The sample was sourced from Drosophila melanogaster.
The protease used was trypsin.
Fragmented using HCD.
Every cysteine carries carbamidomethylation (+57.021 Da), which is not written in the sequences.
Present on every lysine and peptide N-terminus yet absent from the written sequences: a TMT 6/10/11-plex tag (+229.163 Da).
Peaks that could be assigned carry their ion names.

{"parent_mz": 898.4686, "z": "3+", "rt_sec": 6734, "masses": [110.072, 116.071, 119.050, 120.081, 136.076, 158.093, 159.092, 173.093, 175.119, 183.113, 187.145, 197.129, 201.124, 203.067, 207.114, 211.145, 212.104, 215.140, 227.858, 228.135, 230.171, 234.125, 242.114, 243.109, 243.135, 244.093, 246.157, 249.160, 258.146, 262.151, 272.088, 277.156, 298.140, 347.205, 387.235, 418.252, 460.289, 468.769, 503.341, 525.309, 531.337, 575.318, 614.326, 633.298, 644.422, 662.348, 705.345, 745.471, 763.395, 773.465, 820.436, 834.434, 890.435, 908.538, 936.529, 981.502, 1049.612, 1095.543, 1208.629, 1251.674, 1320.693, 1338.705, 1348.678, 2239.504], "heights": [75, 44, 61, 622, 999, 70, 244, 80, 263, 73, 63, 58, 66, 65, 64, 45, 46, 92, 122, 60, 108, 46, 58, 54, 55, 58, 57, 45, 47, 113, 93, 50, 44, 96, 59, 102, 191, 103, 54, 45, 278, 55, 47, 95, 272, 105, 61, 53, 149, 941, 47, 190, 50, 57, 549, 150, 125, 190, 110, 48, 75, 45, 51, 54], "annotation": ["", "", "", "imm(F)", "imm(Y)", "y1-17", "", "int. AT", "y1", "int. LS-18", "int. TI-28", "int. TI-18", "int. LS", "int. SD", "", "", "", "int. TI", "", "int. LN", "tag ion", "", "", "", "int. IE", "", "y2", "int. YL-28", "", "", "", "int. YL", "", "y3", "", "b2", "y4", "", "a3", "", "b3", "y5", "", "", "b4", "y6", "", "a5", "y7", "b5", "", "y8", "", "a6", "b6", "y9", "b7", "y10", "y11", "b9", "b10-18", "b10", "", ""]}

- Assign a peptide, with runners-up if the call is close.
  STIIEYLSDSFLNFATSDITAR [0.99]

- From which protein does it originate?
  Copia protein (GIP, P04146), residues 57 to 78.